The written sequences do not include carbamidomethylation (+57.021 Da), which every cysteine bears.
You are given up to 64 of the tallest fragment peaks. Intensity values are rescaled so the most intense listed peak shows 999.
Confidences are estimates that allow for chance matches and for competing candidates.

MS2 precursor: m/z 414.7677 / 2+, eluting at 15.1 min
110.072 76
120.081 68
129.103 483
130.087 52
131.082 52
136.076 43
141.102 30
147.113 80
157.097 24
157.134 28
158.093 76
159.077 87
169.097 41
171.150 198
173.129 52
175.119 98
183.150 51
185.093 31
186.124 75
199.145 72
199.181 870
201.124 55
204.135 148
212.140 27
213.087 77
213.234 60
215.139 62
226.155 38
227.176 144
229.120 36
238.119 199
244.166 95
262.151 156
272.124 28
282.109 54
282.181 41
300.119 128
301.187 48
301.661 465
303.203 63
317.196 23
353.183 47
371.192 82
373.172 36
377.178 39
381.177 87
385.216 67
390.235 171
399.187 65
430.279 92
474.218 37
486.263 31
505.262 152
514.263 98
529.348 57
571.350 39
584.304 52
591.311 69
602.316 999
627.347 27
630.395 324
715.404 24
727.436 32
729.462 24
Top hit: VVTVIAAR, fairly high
Modifications: none | Precursor error: -2.5 ppm | Cleavages seen: 6 of 7 | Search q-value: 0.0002 | Protein: Solute carrier family 34 member 2a (slc34a2a, Q9PTQ8) | Protein positions: 568-575 | Taxon: Danio rerio | Residues the ladder does not order: none
Peaks accounted for:
158.09,y1-NH3
171.15,a2
175.12,y1
199.15,b2
282.18,b3-H2O
317.20,y3
430.28,y4
529.35,y5
630.40,y6
729.46,y7

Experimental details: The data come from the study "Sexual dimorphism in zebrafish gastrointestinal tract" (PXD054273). The sample was obtained from Danio rerio. Conditions of this sample: material: gastrointestinal tract. Cleaved with trypsin. The fragmentation method was HCD, and the measurements were made on Q Exactive HF.